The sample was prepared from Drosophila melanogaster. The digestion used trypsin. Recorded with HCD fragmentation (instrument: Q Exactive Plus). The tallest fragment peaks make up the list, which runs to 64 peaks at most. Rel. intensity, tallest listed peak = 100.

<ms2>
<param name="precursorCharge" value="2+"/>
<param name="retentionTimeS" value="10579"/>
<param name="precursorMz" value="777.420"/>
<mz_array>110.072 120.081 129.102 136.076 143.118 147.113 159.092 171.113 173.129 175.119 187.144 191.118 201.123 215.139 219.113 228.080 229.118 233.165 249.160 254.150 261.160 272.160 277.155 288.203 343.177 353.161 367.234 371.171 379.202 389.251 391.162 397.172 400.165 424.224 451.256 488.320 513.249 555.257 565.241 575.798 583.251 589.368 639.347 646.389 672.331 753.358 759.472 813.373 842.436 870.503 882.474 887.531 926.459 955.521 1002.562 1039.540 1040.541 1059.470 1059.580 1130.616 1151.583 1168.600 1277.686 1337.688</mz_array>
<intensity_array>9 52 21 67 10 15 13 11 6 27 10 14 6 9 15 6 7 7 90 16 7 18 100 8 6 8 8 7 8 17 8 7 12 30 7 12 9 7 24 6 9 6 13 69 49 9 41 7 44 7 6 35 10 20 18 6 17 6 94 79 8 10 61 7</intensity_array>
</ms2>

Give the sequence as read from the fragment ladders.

The precursor sits at m/z 777.420 with charge 2+, so the neutral mass is 1552.825 Da.

Beginning at water plus a proton (19.018), read the y ions from the C-terminus:
y1 175.119: +156.101 = R
y2 288.203: +113.084 = L/I
y3 389.251: +101.048 = T
y4 488.320: +99.069 = V
y5 589.368: +101.048 = T
y6 646.389: +57.021 = G
y7 759.472: +113.083 = L/I
y8 887.531: +128.059 = Q
y9 1002.562: +115.031 = D
y10 1059.580: +57.018 = G
y11 1130.616: +71.036 = A
y12 1277.686: +147.070 = F
From the last y ion up to MH+: 276.15 = possibly L/I + Y

b fragments, read from the N-terminus, starting with one proton (1.007):
b2 277.155: +276.148 = possibly L/I + Y
b3 424.224: +147.069 = F

These singly charged ions give only part of the sequence: {276.148}FAGDQLGTVTLR. Any L could be I.

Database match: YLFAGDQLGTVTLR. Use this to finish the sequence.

276.148 = YL (calculated 276.147)
The whole peptide comes to 1552.825 Da, against 1552.825 measured.

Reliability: 99%
Fragment ions: 120.081: imm. F, 136.076: imm. Y, 143.118: int LG-CO, 171.113: int LG, 173.129: int TV-CO, 175.119: y1, 187.144: int TL-CO, 191.118: int FA-CO, 201.123: int TV, 215.139: int TL, 219.113: int FA, 233.165: int LF-CO, 249.160: a2, 254.150: int LGT-H2O, 261.160: int LF, 272.160: int LGT, 277.155: b2, 288.203: y2, 389.251: y3, 391.162: int FAGD, 424.224: b3, 488.320: y4, 589.368: y5, 639.347: y12++, 646.389: y6, 759.472: y7, 870.503: y8-NH3, 887.531: y8, 1002.562: y9, 1059.580: y10, 1130.616: y11, 1277.686: y12